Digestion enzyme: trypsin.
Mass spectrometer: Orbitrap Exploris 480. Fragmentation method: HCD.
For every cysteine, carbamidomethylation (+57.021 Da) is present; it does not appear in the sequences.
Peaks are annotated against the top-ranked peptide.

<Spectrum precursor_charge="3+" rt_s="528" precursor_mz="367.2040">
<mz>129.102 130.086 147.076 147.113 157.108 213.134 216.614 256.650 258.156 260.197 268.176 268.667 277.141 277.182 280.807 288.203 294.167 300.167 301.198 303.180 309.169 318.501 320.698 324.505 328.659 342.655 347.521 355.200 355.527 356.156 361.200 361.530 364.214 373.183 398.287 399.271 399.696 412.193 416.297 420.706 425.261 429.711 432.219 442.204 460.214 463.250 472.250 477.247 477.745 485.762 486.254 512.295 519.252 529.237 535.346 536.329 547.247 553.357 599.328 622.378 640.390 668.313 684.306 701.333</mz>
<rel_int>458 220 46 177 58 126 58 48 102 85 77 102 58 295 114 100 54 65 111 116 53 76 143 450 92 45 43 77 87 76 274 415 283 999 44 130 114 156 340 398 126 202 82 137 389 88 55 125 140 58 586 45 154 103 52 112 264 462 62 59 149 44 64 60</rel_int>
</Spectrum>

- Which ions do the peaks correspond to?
  147.11 y1, 260.20 y2, 416.30 y3, 553.36 y4, 277.18 y4(2+), 640.39 y5, 320.70 y5(2+), 364.21 y6(2+), 472.25 y8(2+), 258.16 b2, 373.18 b3, 460.21 b4, 547.25 b5, 684.31 b6, 342.66 b6(2+), 420.71 b7(2+), 477.25 b8(2+), 129.10 y1-18, 130.09 y1-17, 398.29 y3-18, 399.27 y3-17, 535.35 y4-18, 536.33 y4-17, 268.67 y4-17(2+), 622.38 y5-18, 463.25 y8-18(2+), 356.16 b3-17, 442.20 b4-18, 529.24 b5-18, 412.19 b7-17(2+), 432.22 a4, 519.25 a5, 361.20 parent-18(3+), 361.53 parent-17(3+), 294.17 int(HR), 477.75 b8(2+) 13C

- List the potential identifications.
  {"RTDSSHRLK": 0.99}

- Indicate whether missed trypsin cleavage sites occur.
  The missed-cleavage count is 2, with no cut after R1 and R7.